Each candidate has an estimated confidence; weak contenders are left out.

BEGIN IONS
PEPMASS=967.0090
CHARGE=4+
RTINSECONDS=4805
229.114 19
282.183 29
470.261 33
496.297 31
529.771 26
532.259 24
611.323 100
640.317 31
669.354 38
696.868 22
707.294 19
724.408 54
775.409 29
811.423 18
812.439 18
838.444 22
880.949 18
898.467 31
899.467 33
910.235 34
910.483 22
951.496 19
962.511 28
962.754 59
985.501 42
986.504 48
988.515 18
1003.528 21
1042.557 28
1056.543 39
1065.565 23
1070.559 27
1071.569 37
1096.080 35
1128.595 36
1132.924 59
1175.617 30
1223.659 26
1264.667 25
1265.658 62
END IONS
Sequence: LDLQWSLEGHQLGVVSVDISHTLPIAASSSLDAHIR [good]
PTMs: none
Molecular formula: C171H274N48O54
Theoretical neutral mass: 3864.0170 Da
Precursor error: -2.6 ppm
Matched intensity: 50%
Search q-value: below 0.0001
Protein's organism: Homo sapiens
Neutral mass: 3864.007 Da
Residues the ladder does not order: L1-D2, L3-Q4, S6-E8, G9-V15, S16-L23, P24-A26, A27-S28, A33-R36
Fragment ions:
496.297	y4
611.323	y5
724.408	y6
898.467	y8
1056.543	y10
669.354	y13²⁺
1070.559	y31³⁺
229.114	b2
470.261	b4
985.501	b8
838.444	b15²⁺
1264.667	b23²⁺
1223.659	y12-NH3
962.511	p-H2O⁴⁺
962.754	p-NH3⁴⁺
899.467	y8+i
986.504	b8+i

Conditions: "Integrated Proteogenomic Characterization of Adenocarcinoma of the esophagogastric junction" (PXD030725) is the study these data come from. Sample source (organism): Homo sapiens. The sample: material: esophagogastric junction tissue. Enzyme used for proteolysis: trypsin. The mass spectrometer was autoflex.